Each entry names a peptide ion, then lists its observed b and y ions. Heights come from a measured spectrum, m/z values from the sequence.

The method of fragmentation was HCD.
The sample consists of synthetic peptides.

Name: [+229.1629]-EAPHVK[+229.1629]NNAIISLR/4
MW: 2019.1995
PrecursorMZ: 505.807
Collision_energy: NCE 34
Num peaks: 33
175.119 160 y_1
244.663 20 y_4^2
288.203 20 y_2
332.684 999 b_4^2
359.213 80 b_1
374.234 330 b_6^3
375.235 200 y_3
382.219 110 b_5^2
412.248 300 b_7^3
430.250 440 b_2
450.263 819 b_8^3
473.942 899 b_9^3
488.319 470 y_4
498.642 10 y_11^3
511.637 150 b_10^3
527.303 200 b_3
530.993 20 y_12^3
549.331 20 b_11^3
560.848 30 b_6^2
578.342 10 b_12^3
601.403 200 y_5
616.037 10 b_13^3
617.869 20 b_7^2
629.396 320 y_9^2
664.362 70 b_4
672.440 80 y_6
674.891 20 b_8^2
678.930 200 y_10^2
710.409 30 b_9^2
747.459 20 y_11^2
766.951 10 b_10^2
786.483 40 y_7
900.526 60 y_8

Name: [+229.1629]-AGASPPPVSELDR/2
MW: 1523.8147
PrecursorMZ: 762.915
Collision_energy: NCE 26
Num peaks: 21
175.119 719 y_1
290.146 20 y_2
301.207 280 b_1
358.229 100 b_2
403.230 180 y_3
429.266 400 b_3
505.269 40 y_9^2
516.298 999 b_4
613.351 30 b_5
619.305 30 y_5
815.426 60 y_7
906.525 110 b_8
912.479 120 y_8
993.557 40 b_9
1009.531 739 y_9
1096.563 290 y_10
1122.599 140 b_10
1167.600 70 y_11
1224.622 260 y_12
1235.683 30 b_11
1350.710 420 b_12

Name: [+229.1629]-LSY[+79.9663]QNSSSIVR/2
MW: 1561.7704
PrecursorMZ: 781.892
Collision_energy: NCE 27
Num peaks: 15
175.119 989 y_1
274.187 310 y_2
343.254 999 b_1
387.271 130 y_3
430.286 170 b_2
474.303 210 y_4
561.336 230 y_5
648.367 180 y_6
673.316 160 b_3
801.375 170 b_4
890.469 130 y_8
915.417 190 b_5
1002.450 130 b_6
1220.531 639 y_10
1388.666 430 b_10

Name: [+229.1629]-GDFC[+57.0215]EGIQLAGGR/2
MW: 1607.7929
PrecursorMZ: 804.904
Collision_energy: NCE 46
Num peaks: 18
175.119 519 y_1
232.140 90 y_2
287.192 170 b_1
289.162 120 y_3
360.199 170 y_4
402.219 929 b_2
473.283 100 y_5
549.287 420 b_3
601.342 70 y_6
709.318 320 b_4
771.447 200 y_8
838.360 400 b_5
895.382 999 b_6
900.490 70 y_9
1008.466 130 b_7
1060.520 30 y_10
1207.589 140 y_11
1322.616 30 y_12

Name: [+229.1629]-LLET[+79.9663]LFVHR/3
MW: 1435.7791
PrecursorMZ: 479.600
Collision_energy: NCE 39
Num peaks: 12
156.593 80 y_2^2
175.119 529 y_1
206.127 70 y_3^2
279.661 60 y_4^2
312.178 559 y_2
336.203 10 y_5^2
343.254 689 b_1
411.246 809 y_3
456.338 879 b_2
558.315 999 y_4
585.381 559 b_3
671.399 120 y_5

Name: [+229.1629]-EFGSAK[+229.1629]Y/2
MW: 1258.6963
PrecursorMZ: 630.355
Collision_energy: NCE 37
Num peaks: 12
182.081 80 y_1
359.213 999 b_1
506.281 360 b_2
539.339 400 y_2
539.818 390 b_6^2
563.303 300 b_3
610.376 270 y_3
650.335 440 b_4
697.408 210 y_4
721.372 350 b_5
754.430 539 y_5
901.498 819 y_6